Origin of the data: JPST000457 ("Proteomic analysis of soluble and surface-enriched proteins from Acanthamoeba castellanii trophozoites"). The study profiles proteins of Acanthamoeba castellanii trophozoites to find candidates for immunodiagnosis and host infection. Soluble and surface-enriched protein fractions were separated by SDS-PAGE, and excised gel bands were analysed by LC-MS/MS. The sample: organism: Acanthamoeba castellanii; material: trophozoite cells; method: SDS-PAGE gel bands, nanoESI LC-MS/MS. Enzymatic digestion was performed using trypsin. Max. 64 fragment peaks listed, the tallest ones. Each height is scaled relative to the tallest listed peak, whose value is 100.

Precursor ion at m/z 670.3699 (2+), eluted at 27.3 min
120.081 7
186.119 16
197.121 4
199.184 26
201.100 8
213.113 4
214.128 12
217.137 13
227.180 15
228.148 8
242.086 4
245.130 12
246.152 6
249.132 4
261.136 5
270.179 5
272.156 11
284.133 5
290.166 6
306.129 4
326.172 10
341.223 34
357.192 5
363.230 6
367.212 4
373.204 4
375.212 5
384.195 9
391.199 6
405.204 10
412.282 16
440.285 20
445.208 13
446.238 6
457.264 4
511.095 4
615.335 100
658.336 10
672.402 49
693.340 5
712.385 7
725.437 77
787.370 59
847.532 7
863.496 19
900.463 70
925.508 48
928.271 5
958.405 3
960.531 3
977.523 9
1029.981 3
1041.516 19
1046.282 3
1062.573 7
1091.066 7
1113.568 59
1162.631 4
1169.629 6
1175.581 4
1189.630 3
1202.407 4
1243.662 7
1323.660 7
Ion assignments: 290.166 (y2 +E(me)K) | 405.204 (y3 +D) | 615.335 (y5 +PI) | 787.370 (y7 +GD) | 900.463 (y8 +I) | 1113.568 (y10 +NV) | 227.180 (b2 +II) | 341.223 (b3 +N) | 440.285 (b4 +V) | 725.437 (b7 +IGD) | 272.156 (y2-H2O) | 199.184 (a2) | 270.179 (int. VIG) | 326.172 (int. DPI)
Matches:
#1 IINVIGDPIDE(me)K (confidence 85%)
Mods: methylation on E11
Calculated mass: 1338.7395 Da
Mass error: -10.6 ppm
Backbone bonds with an ion: 7 of 11
Observed mass: 1338.725 Da